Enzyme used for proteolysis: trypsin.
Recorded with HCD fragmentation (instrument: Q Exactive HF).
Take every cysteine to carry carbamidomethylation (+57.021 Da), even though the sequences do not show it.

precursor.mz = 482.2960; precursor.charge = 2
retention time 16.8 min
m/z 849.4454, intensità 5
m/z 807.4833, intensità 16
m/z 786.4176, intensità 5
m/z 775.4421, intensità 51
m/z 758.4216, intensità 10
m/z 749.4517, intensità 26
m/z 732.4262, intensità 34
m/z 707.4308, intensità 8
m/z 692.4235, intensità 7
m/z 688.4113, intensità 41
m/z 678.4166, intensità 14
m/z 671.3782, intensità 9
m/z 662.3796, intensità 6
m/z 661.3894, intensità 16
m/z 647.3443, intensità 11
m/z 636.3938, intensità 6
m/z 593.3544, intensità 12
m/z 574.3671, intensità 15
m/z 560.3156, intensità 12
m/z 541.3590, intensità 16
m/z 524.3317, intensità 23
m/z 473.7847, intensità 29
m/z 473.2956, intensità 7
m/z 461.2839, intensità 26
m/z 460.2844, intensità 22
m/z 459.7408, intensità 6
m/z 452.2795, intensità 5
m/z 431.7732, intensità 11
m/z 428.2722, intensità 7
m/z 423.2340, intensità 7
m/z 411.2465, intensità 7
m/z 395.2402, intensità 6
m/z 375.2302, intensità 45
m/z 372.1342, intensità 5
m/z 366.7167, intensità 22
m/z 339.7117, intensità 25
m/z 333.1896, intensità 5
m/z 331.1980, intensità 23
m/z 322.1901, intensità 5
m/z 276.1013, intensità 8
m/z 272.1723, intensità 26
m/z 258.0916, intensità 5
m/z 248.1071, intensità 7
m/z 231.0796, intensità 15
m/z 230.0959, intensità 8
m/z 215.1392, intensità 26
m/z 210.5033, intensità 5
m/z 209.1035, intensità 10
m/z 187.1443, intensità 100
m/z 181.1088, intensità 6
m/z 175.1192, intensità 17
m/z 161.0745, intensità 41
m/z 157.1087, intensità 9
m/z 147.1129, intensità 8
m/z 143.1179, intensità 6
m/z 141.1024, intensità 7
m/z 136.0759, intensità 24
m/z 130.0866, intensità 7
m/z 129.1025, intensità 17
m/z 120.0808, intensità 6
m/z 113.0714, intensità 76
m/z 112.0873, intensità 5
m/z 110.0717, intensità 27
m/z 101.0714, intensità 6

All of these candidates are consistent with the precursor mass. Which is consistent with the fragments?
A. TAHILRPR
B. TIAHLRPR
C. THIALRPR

B; TIAHLRPR. A count of matched b and y ions gives 8 for A, 13 for B and 8 for C.

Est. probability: 99%
Fragment annotation: Imm-H at 110.0717, Imm-R-NH3 at 112.0873, y1-H2O at 157.1087, y1 at 175.1192, AH-CO internal at 181.1088, a2 at 187.1443, AH internal at 209.1035, b2 at 215.1392, y2 at 272.1723, IAH internal at 322.1901, y5-NH3++ at 331.1980, y5++ at 339.7117, y6-NH3++ at 366.7167, y6++ at 375.2302, b7++ at 395.2402, y3-NH3 at 411.2465, b4 at 423.2340, y3 at 428.2722, y7++ at 431.7732, parent-H2O++ at 473.2956, parent-NH3++ at 473.7847, y4-NH3 at 524.3317, y4 at 541.3590, y5-NH3 at 661.3894, y5 at 678.4166, b6 at 692.4235, y6-NH3 at 732.4262, y6 at 749.4517